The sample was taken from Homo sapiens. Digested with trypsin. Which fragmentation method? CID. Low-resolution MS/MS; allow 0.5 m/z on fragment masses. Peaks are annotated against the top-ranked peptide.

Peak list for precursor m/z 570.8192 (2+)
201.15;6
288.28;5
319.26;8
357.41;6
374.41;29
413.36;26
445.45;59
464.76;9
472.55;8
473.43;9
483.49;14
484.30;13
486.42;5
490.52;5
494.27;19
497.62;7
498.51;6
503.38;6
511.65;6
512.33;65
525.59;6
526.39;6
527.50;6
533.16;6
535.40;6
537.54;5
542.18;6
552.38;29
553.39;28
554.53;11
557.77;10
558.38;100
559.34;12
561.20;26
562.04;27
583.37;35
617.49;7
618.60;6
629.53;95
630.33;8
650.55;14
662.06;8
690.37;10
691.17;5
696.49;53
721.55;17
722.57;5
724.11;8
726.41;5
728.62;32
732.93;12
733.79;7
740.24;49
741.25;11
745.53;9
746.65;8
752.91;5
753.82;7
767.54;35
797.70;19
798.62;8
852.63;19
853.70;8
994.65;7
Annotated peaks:
374.41: y3
445.45: y4
558.38: y5
629.53: y6
728.62: y7
413.36: b4
512.33: b5
583.37: b6
696.49: b7
767.54: b8
994.65: b10
357.41: y3-NH3
494.27: b5-H2O
562.04: prec-H2O++
559.34: y5 iso1
ID: (pyro)-QTAEVALANLK
Probability: 99%
Also possible: none
Modified residues: cyclisation to pyroglutamate on the N-terminus
Molecular formula: C50H85N13O17
Explained intensity: 54%
Bond coverage: 6 of 10
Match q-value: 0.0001
Order not fixed by the main ion series: Q1-E4, N9-L10